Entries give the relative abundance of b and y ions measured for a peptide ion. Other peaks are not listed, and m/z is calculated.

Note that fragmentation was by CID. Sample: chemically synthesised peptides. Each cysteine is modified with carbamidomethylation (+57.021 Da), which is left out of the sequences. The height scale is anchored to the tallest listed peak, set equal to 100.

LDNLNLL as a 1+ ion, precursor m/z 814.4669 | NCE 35
343.161;6% (b3)
456.245;13% (b4)
472.313;2% (y4)
570.288;18% (b5)
683.372;100% (b6)
701.383;6% (y6)

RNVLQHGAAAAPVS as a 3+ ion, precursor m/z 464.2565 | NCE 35
302.171;6% (y3)
454.733;1% (y10++)
509.781;6% (b10++)
545.299;79% (b11++)
593.826;3% (b12++)
643.341;100% (y8)

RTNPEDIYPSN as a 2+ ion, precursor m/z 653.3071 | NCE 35
220.093;2% (y2)
299.651;3% (b5++)
317.146;46% (y3)
372.199;2% (b3)
480.209;35% (y4)
495.238;3% (b8++)
543.764;7% (b9++)
587.280;9% (b10++)
593.293;3% (y5)
598.294;2% (b5)
713.321;3% (b6)
826.405;38% (b7)
934.415;2% (y8)
989.469;100% (b8)
1149.506;1% (y10)
1173.553;3% (b10)

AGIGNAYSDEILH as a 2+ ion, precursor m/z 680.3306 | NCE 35
242.150;1% (b3)
269.161;4% (y2)
299.171;3% (b4)
357.177;1% (y6++)
382.245;6% (y3)
413.214;4% (b5)
438.709;2% (y7++)
474.227;3% (y8++)
484.251;10% (b6)
511.287;9% (y4)
531.249;2% (y9++)
559.759;3% (y10++)
616.301;26% (y11++)
626.314;14% (y5)
644.812;13% (y12++)
647.315;7% (b7)
713.346;58% (y6)
849.374;5% (b9)
876.410;100% (y7)
947.447;29% (y8)
978.416;3% (b10)
1061.490;15% (y9)
1091.500;3% (b11)
1118.511;30% (y10)
1204.584;8% (b12)

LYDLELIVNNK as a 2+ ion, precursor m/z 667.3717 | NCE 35
261.156;10% (y2)
277.155;12% (b2)
375.199;67% (y3)
392.182;33% (b3)
471.785;8% (y8++)
474.267;100% (y4)
505.266;13% (b4)
587.351;66% (y5)
610.830;6% (y10++)
634.308;42% (b5)
700.435;60% (y6)
747.392;56% (b6)
829.478;44% (y7)
860.476;63% (b7)
942.562;19% (y8)
959.545;56% (b8)
1057.589;58% (y9)
1073.588;7% (b9)
1187.631;5% (b10)
1220.652;1% (y10)

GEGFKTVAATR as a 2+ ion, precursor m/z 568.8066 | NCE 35
175.119;2% (y1)
187.071;4% (b2)
244.093;7% (b3)
259.158;1% (y5++)
276.167;6% (y2)
347.204;7% (y3)
373.730;10% (y7++)
391.161;8% (b4)
418.241;23% (y4)
447.264;6% (y8++)
475.775;74% (y9++)
517.309;33% (y5)
519.256;5% (b5)
540.296;4% (y10++)
618.357;100% (y6)
620.304;10% (b6)
719.372;6% (b7)
746.452;42% (y7)
790.409;4% (b8)
861.446;4% (b9)
893.520;3% (y8)
950.542;7% (y9)
962.494;3% (b10)

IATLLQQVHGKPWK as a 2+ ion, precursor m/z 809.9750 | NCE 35
286.176;4% (b3)
333.192;5% (y2)
399.260;8% (b4)
430.245;60% (y3)
512.344;5% (b5)
554.307;2% (y9++)
558.340;8% (y4)
595.356;2% (b11++)
610.849;10% (y10++)
615.361;40% (y5)
640.403;4% (b6)
643.883;2% (b12++)
667.391;12% (y11++)
717.914;36% (y12++)
736.922;16% (b13++)
752.420;45% (y6)
753.433;23% (y13++)
768.461;7% (b7)
851.489;21% (y7)
867.530;14% (b8)
979.547;21% (y8)
1004.589;43% (b9)
1061.610;18% (b10)
1107.606;29% (y9)
1189.705;100% (b11)
1220.690;19% (y10)
1286.758;2% (b12)
1333.774;3% (y11)
1434.822;2% (y12)
1472.837;4% (b13)

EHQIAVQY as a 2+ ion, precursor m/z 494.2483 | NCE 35
182.081;52% (y1)
267.109;2% (b2)
310.140;56% (y2)
339.682;11% (b6++)
395.167;17% (b3)
403.711;89% (b7++)
409.208;14% (y3)
429.727;2% (y7++)
480.245;10% (y4)
508.251;11% (b4)
579.289;23% (b5)
593.329;2% (y5)
678.357;84% (b6)
721.388;2% (y6)
806.416;100% (b7)